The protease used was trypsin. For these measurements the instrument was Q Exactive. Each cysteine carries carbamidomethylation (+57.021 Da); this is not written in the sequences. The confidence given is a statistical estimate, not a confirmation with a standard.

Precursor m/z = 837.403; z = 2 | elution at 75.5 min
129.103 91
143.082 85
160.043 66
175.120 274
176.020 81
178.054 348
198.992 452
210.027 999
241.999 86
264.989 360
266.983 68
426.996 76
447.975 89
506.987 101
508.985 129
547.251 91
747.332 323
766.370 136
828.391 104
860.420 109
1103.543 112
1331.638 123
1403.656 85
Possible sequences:
  AAAEDLDKIAEQEDR, probability 99%
Modified residues: none
Monoisotopic mass: 1672.7904 Da
Backbone bonds with an ion: 7 of 14
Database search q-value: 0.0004
Interpreted peaks: 143.082 (b2), 175.120 (y1), 547.251 (y4), 747.332 (y6), 766.370 (y13^2+), 828.391 (precursor-H2O^2+), 860.420 (y7), 1103.543 (y9), 1331.638 (y11)